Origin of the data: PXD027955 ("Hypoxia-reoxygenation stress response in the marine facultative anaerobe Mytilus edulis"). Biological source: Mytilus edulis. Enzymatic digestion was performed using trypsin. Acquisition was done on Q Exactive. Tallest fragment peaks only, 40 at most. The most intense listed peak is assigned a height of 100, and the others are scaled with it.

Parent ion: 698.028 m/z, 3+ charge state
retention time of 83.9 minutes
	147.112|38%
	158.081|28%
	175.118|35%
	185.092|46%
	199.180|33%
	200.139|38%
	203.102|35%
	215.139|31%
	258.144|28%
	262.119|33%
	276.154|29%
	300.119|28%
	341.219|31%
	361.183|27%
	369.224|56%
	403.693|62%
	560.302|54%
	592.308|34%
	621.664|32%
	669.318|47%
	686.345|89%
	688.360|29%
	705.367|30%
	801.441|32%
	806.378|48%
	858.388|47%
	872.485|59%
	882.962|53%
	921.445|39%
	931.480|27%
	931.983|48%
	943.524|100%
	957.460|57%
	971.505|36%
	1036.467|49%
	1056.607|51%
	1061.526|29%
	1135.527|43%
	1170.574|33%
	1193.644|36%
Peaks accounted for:
147.112 → y1
203.102 → a2
258.144 → y2-H2O
276.154 → y2
300.119 → int(PSD)
560.302 → y5
669.318 → int(PSDQQL)
688.360 → y6
801.441 → y7
872.485 → y8
882.962 → y16^2
931.480 → y17^2
931.983 → y17^2 M+1
943.524 → y9
1036.467 → b9
1056.607 → y10
1193.644 → y11
Interpretation: ETPSDQQLHLAALQGNLEK 99%
Backbone bonds with an ion: 11 of 18
Organism: Mytilus edulis
Stretches of unproven order: E1-T2, S4-L8, G15-L17